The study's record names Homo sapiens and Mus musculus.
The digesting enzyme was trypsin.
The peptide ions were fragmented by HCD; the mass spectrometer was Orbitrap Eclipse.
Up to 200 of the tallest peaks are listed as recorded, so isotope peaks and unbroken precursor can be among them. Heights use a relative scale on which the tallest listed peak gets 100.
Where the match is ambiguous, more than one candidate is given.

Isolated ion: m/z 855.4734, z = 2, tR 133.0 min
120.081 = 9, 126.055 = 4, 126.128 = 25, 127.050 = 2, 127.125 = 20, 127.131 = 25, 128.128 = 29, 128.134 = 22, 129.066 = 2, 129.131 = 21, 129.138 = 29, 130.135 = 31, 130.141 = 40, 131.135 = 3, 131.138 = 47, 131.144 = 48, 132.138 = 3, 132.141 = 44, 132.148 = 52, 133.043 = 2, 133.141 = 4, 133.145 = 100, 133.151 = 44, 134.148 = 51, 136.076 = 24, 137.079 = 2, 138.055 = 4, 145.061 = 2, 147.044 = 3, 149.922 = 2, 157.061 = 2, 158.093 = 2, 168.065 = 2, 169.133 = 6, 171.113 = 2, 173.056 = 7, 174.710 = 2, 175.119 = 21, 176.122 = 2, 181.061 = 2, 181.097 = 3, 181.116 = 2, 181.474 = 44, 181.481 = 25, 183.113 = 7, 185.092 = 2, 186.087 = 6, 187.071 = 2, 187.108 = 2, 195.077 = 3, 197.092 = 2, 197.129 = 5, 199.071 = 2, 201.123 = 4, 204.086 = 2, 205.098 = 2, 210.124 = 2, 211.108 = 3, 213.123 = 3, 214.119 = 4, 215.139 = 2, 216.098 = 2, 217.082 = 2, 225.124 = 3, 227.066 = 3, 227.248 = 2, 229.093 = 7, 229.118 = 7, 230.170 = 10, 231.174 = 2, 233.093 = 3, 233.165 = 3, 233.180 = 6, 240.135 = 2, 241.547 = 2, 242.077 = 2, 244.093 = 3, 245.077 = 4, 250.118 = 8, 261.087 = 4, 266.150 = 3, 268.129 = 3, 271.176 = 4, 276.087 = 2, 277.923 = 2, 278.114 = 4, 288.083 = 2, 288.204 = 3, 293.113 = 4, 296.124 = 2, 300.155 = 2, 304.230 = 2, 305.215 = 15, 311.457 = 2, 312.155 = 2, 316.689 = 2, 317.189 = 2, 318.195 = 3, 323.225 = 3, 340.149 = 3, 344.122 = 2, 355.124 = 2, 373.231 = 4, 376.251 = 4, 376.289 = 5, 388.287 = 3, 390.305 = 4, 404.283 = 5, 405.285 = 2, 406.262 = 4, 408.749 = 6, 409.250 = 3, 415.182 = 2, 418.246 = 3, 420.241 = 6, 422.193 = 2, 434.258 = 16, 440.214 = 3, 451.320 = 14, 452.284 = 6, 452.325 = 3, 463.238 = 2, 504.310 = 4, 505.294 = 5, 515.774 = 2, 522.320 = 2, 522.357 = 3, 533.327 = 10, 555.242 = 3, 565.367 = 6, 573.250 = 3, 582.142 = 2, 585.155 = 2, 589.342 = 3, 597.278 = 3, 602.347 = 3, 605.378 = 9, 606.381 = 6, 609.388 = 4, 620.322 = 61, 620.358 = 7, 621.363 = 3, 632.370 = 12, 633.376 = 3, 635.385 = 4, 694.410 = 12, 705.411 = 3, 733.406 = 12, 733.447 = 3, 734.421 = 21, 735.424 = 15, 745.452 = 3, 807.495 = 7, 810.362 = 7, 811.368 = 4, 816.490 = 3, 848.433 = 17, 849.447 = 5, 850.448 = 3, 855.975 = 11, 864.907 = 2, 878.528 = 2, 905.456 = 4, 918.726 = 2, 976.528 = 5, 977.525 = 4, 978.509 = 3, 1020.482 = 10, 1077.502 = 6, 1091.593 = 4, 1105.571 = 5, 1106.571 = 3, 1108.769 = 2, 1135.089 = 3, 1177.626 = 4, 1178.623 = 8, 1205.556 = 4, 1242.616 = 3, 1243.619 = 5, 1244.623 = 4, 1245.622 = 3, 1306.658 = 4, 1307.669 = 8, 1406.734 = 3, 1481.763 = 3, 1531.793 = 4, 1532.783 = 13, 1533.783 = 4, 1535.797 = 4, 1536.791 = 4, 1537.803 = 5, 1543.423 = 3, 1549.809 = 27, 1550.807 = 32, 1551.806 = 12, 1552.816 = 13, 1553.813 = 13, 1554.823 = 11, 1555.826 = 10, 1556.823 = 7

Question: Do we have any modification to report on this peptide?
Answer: Yes, list a TMTpro tag on the N-terminus and deamidation on Q2.

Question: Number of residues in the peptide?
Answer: 12 residues in total.

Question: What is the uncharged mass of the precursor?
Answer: 1708.932 Da, where the mass equals 2 times (m/z − 1.00728).

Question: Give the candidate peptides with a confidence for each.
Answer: [+304.2071]-VQ[+0.9840]SLQDEVAFLR
Reliability: 99%

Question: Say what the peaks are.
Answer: F immonium = 120.08 | reporter ion = 126.13 | reporter ion = 127.13 | reporter ion = 127.13 | reporter ion = 128.13 | reporter ion = 128.13 | reporter ion = 129.13 | reporter ion = 129.14 | reporter ion = 130.14 | reporter ion = 130.14 | reporter ion = 131.14 | reporter ion = 131.14 | reporter ion = 131.14 | reporter ion = 132.14 | reporter ion = 132.14 | reporter ion = 132.15 | reporter ion = 133.14 | reporter ion = 133.15 | reporter ion = 133.15 | reporter ion = 134.15 | y1-NH3 = 158.09 | y1 = 175.12 | y1 M+1 = 176.12 | y2-NH3 = 271.18 | y2 = 288.20 | whole tag = 305.22 | a1 = 376.29 | b1 = 404.28 | b1 M+1 = 405.29 | y3-NH3 = 418.25 | b2 = 533.33 | b3-H2O = 602.35 | y5 = 605.38 | y5 M+1 = 606.38 | b3 = 620.36 | b3 M+1 = 621.36 | b4 = 733.45 | y6 = 734.42 | y6 M+1 = 735.42 | y7 = 849.45 | y7 M+1 = 850.45 | b6 = 976.53 | b6 M+1 = 977.53 | b7 = 1105.57 | b7 M+1 = 1106.57 | y10 = 1177.63 | y11 = 1306.66

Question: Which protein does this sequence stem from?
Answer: Neurofilament medium polypeptide (NEFM, P07197, Homo sapiens), residues 224 to 235 (shared; other genes: 1).

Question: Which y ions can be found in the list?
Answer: y1, y2, y5, y6, y7, y10 and y11.

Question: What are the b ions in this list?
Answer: b1, b2, b3, b4, b6 and b7.

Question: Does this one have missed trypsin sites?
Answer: No missed cleavages.